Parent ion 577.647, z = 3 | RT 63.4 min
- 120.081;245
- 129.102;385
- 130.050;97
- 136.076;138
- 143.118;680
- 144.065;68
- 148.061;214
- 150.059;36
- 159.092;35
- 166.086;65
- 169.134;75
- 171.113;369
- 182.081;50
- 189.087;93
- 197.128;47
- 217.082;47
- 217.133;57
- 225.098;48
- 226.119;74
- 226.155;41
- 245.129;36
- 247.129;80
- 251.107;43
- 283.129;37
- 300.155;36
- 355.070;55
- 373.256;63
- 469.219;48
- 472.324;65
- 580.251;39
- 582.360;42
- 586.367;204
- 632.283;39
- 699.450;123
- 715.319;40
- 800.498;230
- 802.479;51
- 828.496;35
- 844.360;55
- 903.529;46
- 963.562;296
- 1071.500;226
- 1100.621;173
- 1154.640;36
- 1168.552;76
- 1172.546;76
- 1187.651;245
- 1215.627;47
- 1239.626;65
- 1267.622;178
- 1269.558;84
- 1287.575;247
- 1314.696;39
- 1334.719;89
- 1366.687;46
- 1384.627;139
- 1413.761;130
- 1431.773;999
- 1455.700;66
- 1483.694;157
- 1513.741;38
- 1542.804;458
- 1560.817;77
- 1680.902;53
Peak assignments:
373.256 → y3 +RVV
472.324 → y4 +V
586.367 → y5 +N
699.450 → y6 +L
800.498 → y7 +T
963.562 → y8 +Y
1100.621 → y9 +H
1187.651 → y10 +S
1334.719 → y11 +F
1431.773 → y12 +P
1560.817 → y13 +E
171.113 → b2 +GL
300.155 → b3 +E
1413.761 → y12-18
1542.804 → y13-18
143.118 → a2
217.133 → internal-PF-28
225.098 → internal-SH
245.129 → internal-PF
469.219 → internal-PFSH
632.283 → internal-PFSHY
120.081 → immonium F
136.076 → immonium Y
Suggested sequence: GLEPFSHYTLNVRVV (secure, 99%)
Elemental formula: C80H123N21O22; Monoisotopic mass: 1729.9152 Da; Protein match: Neuronal cell adhesion molecule (NRCAM, Q92823); Protein positions: 917-931; Observed mass: 1729.919 Da

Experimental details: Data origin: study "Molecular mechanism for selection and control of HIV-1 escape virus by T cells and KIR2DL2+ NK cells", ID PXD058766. The study's record names Homo sapiens and Human immunodeficiency virus 1. The study examines how HLA-C*12:02-restricted CD8+ T cells select an HIV-1 Pol escape mutant (PolV472A) and how KIR2DL2+ NK cells recognise cells infected with it. HLA class I immunopeptidomes were profiled from CD4.221-C*12:02 cells infected with wild-type NL4-3 or the PolV472A mutant virus, each sample split into odd and even HPLC fraction pools. Which protease was used? None; the peptides were measured undigested. The mass spectrometer used for acquisition was Q Exactive HF.